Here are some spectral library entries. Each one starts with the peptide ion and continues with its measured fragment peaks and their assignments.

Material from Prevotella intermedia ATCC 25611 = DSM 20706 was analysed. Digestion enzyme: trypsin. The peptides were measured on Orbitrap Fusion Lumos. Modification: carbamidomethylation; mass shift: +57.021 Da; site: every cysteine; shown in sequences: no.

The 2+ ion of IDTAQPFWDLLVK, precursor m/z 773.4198
pico 101.071 intens. 8.0 imm. Q, pico 129.102 intens. 2.0 y1-18, pico 130.086 intens. 3.1 y1-17, pico 145.097 intens. 6.9 int(TA-28), pico 147.113 intens. 7.8 y1, pico 155.081 intens. 2.4 int(TA-18)
pico 159.092 intens. 2.3 imm. W, pico 173.092 intens. 11.5 int(TA), pico 178.249 intens. 2.3, pico 183.077 intens. 1.6, pico 183.113 intens. 3.3, pico 189.087 intens. 2.8 int(DT-28)
pico 190.119 intens. 3.7, pico 199.072 intens. 2.7 int(DT-18), pico 200.103 intens. 9.0 int(AQ), pico 201.124 intens. 7.7 a2, pico 217.082 intens. 9.8 int(DT), pico 217.134 intens. 4.3 int(PF-28)
pico 227.176 intens. 1.6 int(LL), pico 229.119 intens. 28.6 b2, pico 245.129 intens. 6.9 int(PF), pico 246.181 intens. 7.4 y2, pico 262.156 intens. 1.6, pico 268.166 intens. 1.3
pico 270.109 intens. 12.6 int(DTA-18), pico 283.141 intens. 2.3 int(TAQ-18), pico 286.140 intens. 3.2, pico 287.136 intens. 1.3, pico 288.119 intens. 6.0 int(DTA), pico 298.104 intens. 1.3
pico 301.151 intens. 8.3 int(TAQ), pico 302.114 intens. 1.8 int(WD), pico 305.146 intens. 4.3, pico 311.172 intens. 4.5, pico 312.156 intens. 18.7 b3-18, pico 330.167 intens. 23.8 b3
pico 337.187 intens. 1.8, pico 339.167 intens. 2.9, pico 340.151 intens. 1.8, pico 342.203 intens. 4.9 int(DLL), pico 355.198 intens. 6.6, pico 357.178 intens. 4.4
pico 359.266 intens. 5.8 y3, pico 373.209 intens. 3.0 a4, pico 383.193 intens. 17.4 b4-18, pico 398.168 intens. 6.2, pico 400.220 intens. 3.6, pico 401.203 intens. 7.8 b4
pico 403.214 intens. 2.7, pico 415.198 intens. 4.2 int(WDL), pico 416.178 intens. 9.7 int(DTAQ), pico 418.230 intens. 2.8, pico 423.187 intens. 2.2, pico 431.208 intens. 6.4 int(PFW)
pico 441.272 intens. 2.2 int(DLLV), pico 449.183 intens. 3.4 int(FWD), pico 466.230 intens. 1.4, pico 472.351 intens. 12.6 y4, pico 473.241 intens. 3.8, pico 483.258 intens. 1.6
pico 494.225 intens. 1.4, pico 500.230 intens. 2.5, pico 509.292 intens. 3.3 y8^2, pico 511.252 intens. 4.3 b5-18, pico 528.226 intens. 3.0, pico 528.282 intens. 2.5 int(WDLL)
pico 529.263 intens. 5.4 b5, pico 546.236 intens. 28.9 int(PFWD), pico 562.267 intens. 1.4 int(FWDL), pico 564.318 intens. 5.3 y9-18^2, pico 586.324 intens. 1.8, pico 587.377 intens. 10.2 y5
pico 613.313 intens. 2.1, pico 627.352 intens. 1.4, pico 631.325 intens. 9.5, pico 641.308 intens. 2.9, pico 656.287 intens. 1.6, pico 657.269 intens. 7.5
pico 659.320 intens. 28.8 int(PFWDL), pico 727.384 intens. 1.5, pico 744.409 intens. 9.4, pico 754.396 intens. 1.4, pico 770.354 intens. 4.8, pico 843.474 intens. 2.1
pico 871.473 intens. 10.0, pico 882.451 intens. 2.3, pico 883.441 intens. 2.0, pico 920.525 intens. 7.0 y7, pico 999.549 intens. 2.0, pico 1017.578 intens. 100.0 y8
pico 1127.626 intens. 4.6 y9-18, pico 1128.613 intens. 16.3 y9-17, pico 1145.636 intens. 5.6 y9, pico 1187.573 intens. 1.7 b10, pico 1216.675 intens. 7.0 y10, pico 1317.718 intens. 2.3 y11
pico 1318.717 intens. 2.9 y11 M+1, pico 1416.725 intens. 1.3, pico 1432.754 intens. 2.3 y12, pico 1433.751 intens. 2.3 y12 M+1
Confidence: 0.99